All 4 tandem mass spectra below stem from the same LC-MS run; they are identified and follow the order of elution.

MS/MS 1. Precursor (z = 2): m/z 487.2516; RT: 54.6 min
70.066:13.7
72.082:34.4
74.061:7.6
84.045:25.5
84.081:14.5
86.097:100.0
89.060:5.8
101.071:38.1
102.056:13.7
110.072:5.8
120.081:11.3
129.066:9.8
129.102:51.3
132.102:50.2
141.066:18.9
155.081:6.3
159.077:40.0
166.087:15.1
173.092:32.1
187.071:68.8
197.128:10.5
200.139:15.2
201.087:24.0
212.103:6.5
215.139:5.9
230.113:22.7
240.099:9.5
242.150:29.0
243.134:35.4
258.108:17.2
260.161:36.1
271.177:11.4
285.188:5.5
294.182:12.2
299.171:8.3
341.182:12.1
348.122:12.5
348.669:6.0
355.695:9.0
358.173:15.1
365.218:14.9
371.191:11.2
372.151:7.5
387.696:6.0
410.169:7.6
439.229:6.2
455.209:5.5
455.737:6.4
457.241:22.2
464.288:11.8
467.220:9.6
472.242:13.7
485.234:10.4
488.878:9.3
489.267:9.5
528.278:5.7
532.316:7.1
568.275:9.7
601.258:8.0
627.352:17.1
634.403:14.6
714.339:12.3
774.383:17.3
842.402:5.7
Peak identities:
| m/z | ion |
|---|---|
| 132.102 | y1 |
| 260.161 | y2 |
| 489.267 | y4 |
| 187.071 | b2 |
| 258.108 | b3 |
| 372.151 | b5 |
| 485.234 | b6 |
| 714.339 | b8 |
| 842.402 | b9 |
| 242.150 | y2-H2O |
| 243.134 | y2-NH3 |
| 371.191 | y3-NH3 |
| 472.242 | y4-NH3 |
| 240.099 | b3-H2O |
| 467.220 | b6-H2O |
| 568.275 | b7-H2O |
| 159.077 | a2 |
| 230.113 | a3 |
| 457.241 | a6 |
| 129.066 | internal-AG |
| 197.128 | internal-IT-H2O |
| 215.139 | internal-IT |
| 299.171 | internal-AGGI |
| 358.173 | internal-TQQ |
| 74.061 | immonium T |
| 84.045 | immonium E-H2O |
| 86.097 | immonium L/I |
| 101.071 | immonium Q |
| 102.056 | immonium E |
Ranking:
  GEAGGITQQI	secure
Precursor mass error: +1.0 ppm
Probably co-isolated: AEM(ox)YVAKF (2+), giving y1 166.087, b2 201.087, y2 294.182, b3 348.122, y3 365.218, y4 464.288, y5 627.352, y6 774.383

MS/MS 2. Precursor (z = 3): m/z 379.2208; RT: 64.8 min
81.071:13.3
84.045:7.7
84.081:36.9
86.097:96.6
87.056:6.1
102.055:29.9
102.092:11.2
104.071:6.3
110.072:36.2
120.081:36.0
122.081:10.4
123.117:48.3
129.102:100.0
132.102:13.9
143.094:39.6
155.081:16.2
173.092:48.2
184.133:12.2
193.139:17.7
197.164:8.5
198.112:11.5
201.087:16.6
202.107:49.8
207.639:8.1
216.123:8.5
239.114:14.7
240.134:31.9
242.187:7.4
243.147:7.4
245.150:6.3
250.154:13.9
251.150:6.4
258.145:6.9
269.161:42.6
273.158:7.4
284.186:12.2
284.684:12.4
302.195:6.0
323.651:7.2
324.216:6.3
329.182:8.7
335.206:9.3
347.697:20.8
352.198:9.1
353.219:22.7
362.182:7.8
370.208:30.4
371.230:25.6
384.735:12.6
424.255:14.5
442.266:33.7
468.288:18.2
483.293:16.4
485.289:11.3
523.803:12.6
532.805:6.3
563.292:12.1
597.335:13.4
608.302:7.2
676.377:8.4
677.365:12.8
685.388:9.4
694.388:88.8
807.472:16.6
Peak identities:
| m/z | ion |
|---|---|
| 132.102 | y1 |
| 269.161 | y2 |
| 370.208 | y3 |
| 483.293 | y4 |
| 597.335 | y5 |
| 694.388 | y6 |
| 347.697 | y6 2+ |
| 807.472 | y7 |
| 468.288 | y8 2+ |
| 532.805 | y9 2+ |
| 201.087 | b2 |
| 329.182 | b3 |
| 442.266 | b4 |
| 251.150 | y2-H2O |
| 352.198 | y3-H2O |
| 676.377 | y6-H2O |
| 677.365 | y6-NH3 |
| 523.803 | y9-H2O 2+ |
| 424.255 | b4-H2O |
| 173.092 | a2 |
| 239.114 | internal-TH |
| 240.134 | internal-EK-H2O |
| 242.187 | internal-KL |
| 258.145 | internal-EK |
| 353.219 | internal-EKL-H2O |
| 371.230 | internal-EKL |
| 563.292 | internal-PNLTH |
| 84.045 | immonium E-H2O |
| 84.081 | immonium K-NH3 |
| 86.097 | immonium L/I |
| 87.056 | immonium N |
| 102.055 | immonium E |
| 110.072 | immonium H |
Ranking:
  AEKLPNLTHL	secure
Precursor mass error: +0.8 ppm

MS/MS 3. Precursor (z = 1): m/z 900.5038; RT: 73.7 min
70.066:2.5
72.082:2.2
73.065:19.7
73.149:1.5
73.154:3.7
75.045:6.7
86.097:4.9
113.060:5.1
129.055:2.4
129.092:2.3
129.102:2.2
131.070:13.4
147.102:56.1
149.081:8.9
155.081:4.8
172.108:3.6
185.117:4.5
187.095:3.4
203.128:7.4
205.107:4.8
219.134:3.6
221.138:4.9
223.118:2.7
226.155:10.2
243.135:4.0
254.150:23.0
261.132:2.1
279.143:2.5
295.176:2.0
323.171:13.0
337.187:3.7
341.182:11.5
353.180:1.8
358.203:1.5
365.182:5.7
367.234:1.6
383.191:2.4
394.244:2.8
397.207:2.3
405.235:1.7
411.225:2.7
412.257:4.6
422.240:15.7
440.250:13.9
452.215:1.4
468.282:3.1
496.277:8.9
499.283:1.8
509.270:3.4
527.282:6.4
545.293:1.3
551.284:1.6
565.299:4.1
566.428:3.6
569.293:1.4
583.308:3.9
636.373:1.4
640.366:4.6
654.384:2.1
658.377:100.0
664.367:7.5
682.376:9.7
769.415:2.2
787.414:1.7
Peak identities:
| m/z | ion |
|---|---|
| 219.134 | y2 |
| 405.235 | y4 |
| 658.377 | y7 |
| 787.414 | y8 |
| 243.135 | b2 |
| 397.207 | b4 |
| 496.277 | b5 |
| 583.308 | b6 |
| 682.376 | b7 |
| 769.415 | b8 |
| 640.366 | y7-H2O |
| 565.299 | b6-H2O |
| 664.367 | b7-H2O |
| 468.282 | a5 |
| 654.384 | a7 |
| 254.150 | internal-PGV |
| 341.182 | internal-PGVS |
| 383.191 | internal-EPGV |
| 440.250 | internal-PGVSV |
| 527.282 | internal-PGVSVS |
| 70.066 | immonium P |
| 72.082 | immonium V |
| 86.097 | immonium L/I |
Ranking:
  IEPGVSVSL	secure
Precursor mass error: +0.1 ppm

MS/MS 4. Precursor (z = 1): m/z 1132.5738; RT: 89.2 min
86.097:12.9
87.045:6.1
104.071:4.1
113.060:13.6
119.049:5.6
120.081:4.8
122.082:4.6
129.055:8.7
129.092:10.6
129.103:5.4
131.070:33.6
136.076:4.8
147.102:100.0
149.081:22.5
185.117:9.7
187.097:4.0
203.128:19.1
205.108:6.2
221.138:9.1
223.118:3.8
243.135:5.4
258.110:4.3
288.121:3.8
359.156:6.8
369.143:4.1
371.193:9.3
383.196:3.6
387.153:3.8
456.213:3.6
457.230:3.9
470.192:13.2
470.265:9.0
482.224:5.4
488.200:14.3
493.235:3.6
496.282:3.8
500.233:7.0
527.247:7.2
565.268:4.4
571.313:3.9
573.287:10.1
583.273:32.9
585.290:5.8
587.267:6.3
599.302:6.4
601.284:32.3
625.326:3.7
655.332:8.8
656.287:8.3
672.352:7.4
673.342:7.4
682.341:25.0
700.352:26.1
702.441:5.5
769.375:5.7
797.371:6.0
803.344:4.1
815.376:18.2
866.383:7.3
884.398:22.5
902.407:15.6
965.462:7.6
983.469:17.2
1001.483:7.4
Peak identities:
| m/z | ion |
|---|---|
| 288.121 | b3 |
| 359.156 | b4 |
| 488.200 | b5 |
| 601.284 | b6 |
| 700.352 | b7 |
| 815.376 | b8 |
| 902.407 | b9 |
| 1001.483 | b10 |
| 470.192 | b5-H2O |
| 583.273 | b6-H2O |
| 682.341 | b7-H2O |
| 797.371 | b8-H2O |
| 884.398 | b9-H2O |
| 983.469 | b10-H2O |
| 573.287 | a6 |
| 672.352 | a7 |
| 258.110 | internal-EGA |
| 371.193 | internal-GAEL |
| 387.153 | internal-EGAE |
| 457.230 | internal-ELVD |
| 86.097 | immonium L/I |
Ranking:
  TEGAELVDSVL	secure
Precursor mass error: +0.5 ppm

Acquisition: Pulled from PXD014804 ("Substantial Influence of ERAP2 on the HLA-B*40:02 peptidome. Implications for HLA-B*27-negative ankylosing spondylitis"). The biological material was derived from Homo sapiens. Conditions of this sample: strain: HMy2.C1R transfected with HLA-B*40:02; material: B lymphoblastoid cells; extract: HLA class I-bound peptides (W6/32 immunoaffinity, acid elution). The peptides went into the measurement without being digested by a protease. The instrument in this experiment was Q Exactive; ions were fragmented by HCD.